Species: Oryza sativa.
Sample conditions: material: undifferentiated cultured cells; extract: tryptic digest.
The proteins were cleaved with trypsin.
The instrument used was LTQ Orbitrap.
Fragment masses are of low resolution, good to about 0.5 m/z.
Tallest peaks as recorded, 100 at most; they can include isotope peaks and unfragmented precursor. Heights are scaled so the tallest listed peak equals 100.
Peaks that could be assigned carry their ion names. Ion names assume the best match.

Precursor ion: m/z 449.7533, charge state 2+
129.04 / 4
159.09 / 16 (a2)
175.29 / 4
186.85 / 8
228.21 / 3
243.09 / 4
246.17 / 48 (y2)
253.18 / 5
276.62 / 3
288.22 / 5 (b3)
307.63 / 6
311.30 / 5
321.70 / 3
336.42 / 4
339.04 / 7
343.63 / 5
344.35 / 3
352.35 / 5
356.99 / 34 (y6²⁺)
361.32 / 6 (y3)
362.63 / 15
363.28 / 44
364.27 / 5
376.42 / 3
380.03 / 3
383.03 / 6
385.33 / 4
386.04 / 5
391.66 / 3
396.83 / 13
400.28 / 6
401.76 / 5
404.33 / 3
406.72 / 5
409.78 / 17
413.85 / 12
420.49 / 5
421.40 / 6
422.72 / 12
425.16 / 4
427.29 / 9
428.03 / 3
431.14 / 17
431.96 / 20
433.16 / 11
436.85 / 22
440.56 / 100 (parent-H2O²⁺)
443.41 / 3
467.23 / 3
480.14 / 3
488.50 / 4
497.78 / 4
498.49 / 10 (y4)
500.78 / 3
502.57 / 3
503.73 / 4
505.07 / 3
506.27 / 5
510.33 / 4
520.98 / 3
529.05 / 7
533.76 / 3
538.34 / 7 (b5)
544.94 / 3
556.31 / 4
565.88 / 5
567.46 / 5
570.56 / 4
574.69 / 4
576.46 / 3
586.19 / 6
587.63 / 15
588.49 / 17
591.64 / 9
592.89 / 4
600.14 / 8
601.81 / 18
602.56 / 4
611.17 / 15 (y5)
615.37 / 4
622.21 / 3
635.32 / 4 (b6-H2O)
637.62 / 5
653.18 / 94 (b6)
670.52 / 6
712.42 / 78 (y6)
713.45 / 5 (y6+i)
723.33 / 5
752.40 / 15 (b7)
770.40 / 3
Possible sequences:
1. SVTLHDVK: 99%
Modified residues: none
Elemental formula: C39H67N11O13
Precursor error: +0.1 ppm
Share of listed intensity explained: 46%
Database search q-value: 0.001
Measured neutral mass: 897.492 Da
Residues the ladder does not order: S1-V2